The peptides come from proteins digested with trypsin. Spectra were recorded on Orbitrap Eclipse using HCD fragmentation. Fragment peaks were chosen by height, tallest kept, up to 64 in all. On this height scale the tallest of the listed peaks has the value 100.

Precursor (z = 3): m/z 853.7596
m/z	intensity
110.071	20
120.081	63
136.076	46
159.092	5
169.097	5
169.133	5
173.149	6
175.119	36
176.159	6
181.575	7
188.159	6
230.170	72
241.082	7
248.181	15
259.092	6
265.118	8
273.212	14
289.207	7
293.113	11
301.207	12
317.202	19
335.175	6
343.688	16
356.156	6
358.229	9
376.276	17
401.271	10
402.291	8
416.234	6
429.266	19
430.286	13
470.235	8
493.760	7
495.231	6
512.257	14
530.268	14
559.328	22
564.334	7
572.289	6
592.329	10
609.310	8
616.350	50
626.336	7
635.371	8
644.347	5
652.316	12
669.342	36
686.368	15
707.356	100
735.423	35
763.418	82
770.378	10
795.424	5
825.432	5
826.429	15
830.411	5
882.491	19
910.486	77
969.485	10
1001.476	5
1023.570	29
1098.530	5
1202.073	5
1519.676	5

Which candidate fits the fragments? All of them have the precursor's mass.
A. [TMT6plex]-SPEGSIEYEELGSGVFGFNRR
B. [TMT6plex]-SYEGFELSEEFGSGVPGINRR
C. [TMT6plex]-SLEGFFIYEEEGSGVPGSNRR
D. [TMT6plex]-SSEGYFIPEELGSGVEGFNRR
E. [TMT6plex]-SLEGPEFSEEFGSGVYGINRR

Best fit: C

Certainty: 99%
Labelled peaks: Imm-F 120.081, Imm-Y 136.076, y1 175.119, intact tag 230.170, int. EE-H2O 241.082, int. EE 259.092, int. YE-CO 265.118, a1 289.207, int. YE 293.113, b1 317.202, y6-NH3 2+ 335.175, y6 2+ 343.688, int. PGSN 356.156, a2 402.291, b2 430.286, y10 2+ 493.760, int. PGSNR 512.257, b3 559.328, y5-NH3 572.289, b4 616.350, y6-NH3 669.342, y6 686.368, a5 735.423, b5 763.418, y8-NH3 825.432, a6 882.491, b6 910.486, y10-NH3 969.485, b7 1023.570, y11-NH3 1098.530, y14-NH3 1519.676